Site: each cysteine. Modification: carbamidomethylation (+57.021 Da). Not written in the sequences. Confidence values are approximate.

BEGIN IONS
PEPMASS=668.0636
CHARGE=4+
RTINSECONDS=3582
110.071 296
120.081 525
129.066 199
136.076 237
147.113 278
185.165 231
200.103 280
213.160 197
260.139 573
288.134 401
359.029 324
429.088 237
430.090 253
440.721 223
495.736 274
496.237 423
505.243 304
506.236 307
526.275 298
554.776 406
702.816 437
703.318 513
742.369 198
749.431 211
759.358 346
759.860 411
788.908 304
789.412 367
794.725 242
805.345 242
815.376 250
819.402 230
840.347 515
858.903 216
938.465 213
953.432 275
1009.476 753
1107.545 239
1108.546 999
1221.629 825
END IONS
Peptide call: SQHLDSDGLAQIFM(ox)QYGDHLYSK
Confidence: probable, 90%
Modified residues: oxidation on M14 | Calculated monoisotopic mass: 2668.2228 Da | Mass error: +0.9 ppm | Explained intensity: 30% | Backbone bonds with an ion: 6 of 22 | Species: Homo sapiens | Observed mass: 2668.225 Da | Order not shown by the fragments: S1-G8, A10-Q11, F13-Y16, G17-S22
Identified fragments: 147.113 = y1, 819.402 = y7, 702.816 = y11(2+), 759.358 = y12(2+), 858.903 = y14(2+), 840.347 = b8, 953.432 = b9, 110.071 = H immonium, 120.081 = F immonium, 136.076 = Y immonium, 703.318 = y11(2+) iso1, 759.860 = y12(2+) iso1

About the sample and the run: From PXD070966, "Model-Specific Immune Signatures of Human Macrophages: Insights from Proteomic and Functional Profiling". Sample organism: Homo sapiens. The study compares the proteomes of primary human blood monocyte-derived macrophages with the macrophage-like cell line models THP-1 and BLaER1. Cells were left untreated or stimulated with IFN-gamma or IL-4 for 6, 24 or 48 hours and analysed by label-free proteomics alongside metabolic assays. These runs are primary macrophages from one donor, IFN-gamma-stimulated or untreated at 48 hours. Recorded for this sample: material: PBMC-derived macrophages; treatment: IFN-gamma; dose: 10 ng/mL; time: 48 h; medium: RPMI-1640 with 5% human serum and M-CSF. Protein digestion was performed with trypsin. Peptides were fragmented with HCD and the spectra were recorded on Orbitrap Exploris 480.